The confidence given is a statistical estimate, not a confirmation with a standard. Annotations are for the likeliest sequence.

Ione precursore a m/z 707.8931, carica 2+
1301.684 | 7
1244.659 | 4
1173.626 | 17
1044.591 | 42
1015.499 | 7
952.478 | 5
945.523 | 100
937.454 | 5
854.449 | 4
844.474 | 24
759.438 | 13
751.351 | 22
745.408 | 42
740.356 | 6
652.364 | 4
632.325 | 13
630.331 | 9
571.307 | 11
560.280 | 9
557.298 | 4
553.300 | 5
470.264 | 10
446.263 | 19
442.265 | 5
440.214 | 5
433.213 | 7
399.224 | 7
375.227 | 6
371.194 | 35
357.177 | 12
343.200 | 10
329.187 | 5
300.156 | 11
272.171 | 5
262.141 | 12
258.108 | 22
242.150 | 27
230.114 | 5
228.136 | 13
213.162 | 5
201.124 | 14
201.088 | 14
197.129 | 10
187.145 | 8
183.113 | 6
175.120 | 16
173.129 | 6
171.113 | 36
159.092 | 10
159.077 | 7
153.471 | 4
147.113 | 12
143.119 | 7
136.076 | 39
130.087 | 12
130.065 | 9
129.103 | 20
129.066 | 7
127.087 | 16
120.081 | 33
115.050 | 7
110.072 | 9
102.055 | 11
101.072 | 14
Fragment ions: {"int(GA-CO)": 101.072, "immonium E": 102.055, "int(GA)": 129.066, "y1-H2O": 129.103, "y1-NH3": 130.087, "a2": 143.119, "y1": 147.113, "b2": 171.113, "int(VT-CO)": 173.129, "int(VT-H2O)": 183.113, "int(AE)": 201.088, "int(VT)": 201.124, "int(E[Carbamidomethyl]A-CO)": 230.114, "b3": 242.150, "int(E[Carbamidomethyl]A)": 258.108, "y2": 262.141, "int(LE[Carbamidomethyl])": 300.156, "a4": 343.200, "int(GAEV)": 357.177, "b4": 371.194, "y3": 375.227, "int(VLE[Carbamidomethyl])": 399.224, "a5": 442.265, "y4": 446.263, "b5": 470.264, "b6-H2O": 553.300, "b6": 571.307, "y5": 632.325, "b7-H2O": 652.364, "y6": 745.408, "y7": 844.474, "y8": 945.523, "y9": 1044.591, "y10": 1173.626, "y11": 1244.659, "y12": 1301.684}
Match: LGAEVTVLE[Carbamidomethyl]ALDK, probability 90%
Modified residues: carbamidomethylation on E9; Monoisotopic mass: 1413.7715 Da; Precursor error: +0.1 ppm; Cleavages seen: 12 of 12; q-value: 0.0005; From protein: Dihydrolipoyl dehydrogenase (lpdG, Q9I3D1); Position in protein: 203-215; Protein's organism: Pseudomonas aeruginosa; Precursor neutral mass: 1413.772 Da; Residues whose order the peaks leave open: none

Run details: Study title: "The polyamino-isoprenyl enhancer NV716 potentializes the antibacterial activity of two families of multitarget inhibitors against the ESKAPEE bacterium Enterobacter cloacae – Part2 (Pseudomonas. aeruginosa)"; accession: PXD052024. Source organism: Pseudomonas aeruginosa BWHPSA046. The sample: strain: PAO1; material: total cell lysate; extract: streptavidin enrichment of desthiobiotin-clicked proteins. Digestion was done with trypsin. Acquisition instrument: Q Exactive Plus. Processing: isotope clusters collapsed and converted to charge 1; other peaks left as measured.